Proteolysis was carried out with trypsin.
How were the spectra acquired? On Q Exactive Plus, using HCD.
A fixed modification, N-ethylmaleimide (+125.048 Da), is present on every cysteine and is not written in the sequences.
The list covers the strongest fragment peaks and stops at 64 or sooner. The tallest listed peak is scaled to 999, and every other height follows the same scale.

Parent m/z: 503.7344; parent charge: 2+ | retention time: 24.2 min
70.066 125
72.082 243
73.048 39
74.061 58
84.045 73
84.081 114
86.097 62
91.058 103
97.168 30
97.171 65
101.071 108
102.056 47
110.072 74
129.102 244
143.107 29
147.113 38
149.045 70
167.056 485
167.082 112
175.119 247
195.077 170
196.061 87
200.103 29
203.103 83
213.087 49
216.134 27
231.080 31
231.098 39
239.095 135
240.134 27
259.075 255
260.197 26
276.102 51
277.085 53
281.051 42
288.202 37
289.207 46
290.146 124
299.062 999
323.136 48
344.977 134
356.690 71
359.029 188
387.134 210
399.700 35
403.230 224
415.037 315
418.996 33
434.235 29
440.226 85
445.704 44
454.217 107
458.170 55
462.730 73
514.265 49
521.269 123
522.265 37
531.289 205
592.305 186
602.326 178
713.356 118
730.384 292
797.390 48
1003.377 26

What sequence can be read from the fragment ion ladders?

The precursor's neutral mass is 1005.454 Da, given m/z 503.7344 and charge 2+.

The y ions, taken from the C-terminus, build up from water plus a proton (19.018):
y1 175.119: +156.101 = R
y2 290.146: +115.027 = D
y3 403.230: +113.084 = L/I
y4 531.289: +128.059 = Q
y5 602.326: +71.037 = A
y6 730.384: +128.058 = Q
Step from the final y ion to the whole peptide (MH+): 276.08 = a gap (could be E + M(+15.99), in either order)

Putting the steps together: [276.08]QAQLDR. This is not a full sequence. L is written for L/I.

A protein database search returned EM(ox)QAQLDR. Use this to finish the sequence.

EM(ox) weighs 276.078, for the gap of 276.08.
Its calculated mass is 1005.455 Da, and the precursor gives 1005.454.

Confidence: very high, 99%
Peak labels: y1 (175.119), y2 (290.146), y3 (403.230), y4 (531.289), y5 (602.326), y6 (730.384), b2 (277.085), y4-NH3 (514.265), y6-NH3 (713.356), y6-H2O²⁺ (356.690), b2-CH4SO (213.087), b2-H2O (259.075), b3-H2O (387.134), b4-H2O (458.170), a1 (102.056), imm. E-H2O (84.045), imm. L/I (86.097), imm. Q (101.071)